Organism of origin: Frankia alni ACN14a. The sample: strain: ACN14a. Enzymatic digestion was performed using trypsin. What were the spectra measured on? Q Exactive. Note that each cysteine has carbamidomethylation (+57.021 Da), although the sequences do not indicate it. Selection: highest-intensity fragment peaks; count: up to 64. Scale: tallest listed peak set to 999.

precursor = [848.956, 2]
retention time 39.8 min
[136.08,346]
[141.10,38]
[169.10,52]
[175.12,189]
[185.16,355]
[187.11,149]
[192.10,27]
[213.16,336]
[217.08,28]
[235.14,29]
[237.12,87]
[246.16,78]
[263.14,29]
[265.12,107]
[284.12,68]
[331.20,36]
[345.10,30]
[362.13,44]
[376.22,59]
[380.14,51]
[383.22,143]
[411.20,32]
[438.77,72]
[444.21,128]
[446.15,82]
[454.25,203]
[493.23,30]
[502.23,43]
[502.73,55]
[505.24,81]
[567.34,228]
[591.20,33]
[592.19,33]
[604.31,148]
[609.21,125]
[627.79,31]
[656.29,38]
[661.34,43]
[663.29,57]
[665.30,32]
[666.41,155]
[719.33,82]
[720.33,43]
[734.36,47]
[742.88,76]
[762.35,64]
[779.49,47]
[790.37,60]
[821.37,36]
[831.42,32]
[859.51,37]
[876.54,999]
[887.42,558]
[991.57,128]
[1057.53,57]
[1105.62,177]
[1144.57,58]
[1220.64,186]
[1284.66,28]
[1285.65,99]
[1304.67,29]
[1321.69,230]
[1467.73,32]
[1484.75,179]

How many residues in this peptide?
Number of residues: 15.

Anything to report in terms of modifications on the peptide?
No, nothing to report.

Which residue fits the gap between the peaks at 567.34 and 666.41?
gap=99.07; residue=valine (V); residue mass=99.07

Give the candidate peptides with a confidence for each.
{"IVYTDNDPIVLAHAR": "confident"}

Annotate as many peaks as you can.
136.08 → Imm-Y
175.12 → y1
185.16 → a2
213.16 → b2
217.08 → int TD
235.14 → int VY-CO
237.12 → int YT-CO
246.16 → y2
263.14 → int VY
265.12 → int YT
345.10 → int DND
362.13 → int YTD-H2O
376.22 → b3
380.14 → int YTD
383.22 → y3
438.77 → y8++
446.15 → int TDND
454.25 → y4
567.34 → y5
661.34 → y12++
666.41 → y6
734.36 → y13-NH3++
742.88 → y13++
779.49 → y7
821.37 → b7
859.51 → y8-NH3
876.54 → y8
991.57 → y9
1105.62 → y10
1220.64 → y11
1304.67 → y12-NH3
1321.69 → y12
1467.73 → y13-NH3
1484.75 → y13
Probable co-eluting peptide: DVPGDQHQVGTTYSGLPADVSAGDR/3 at m/z 848.07, with y5 505.24, y6 604.31, y7 719.33, y8 790.37, y9 887.42, y11 1057.53, y12 1144.57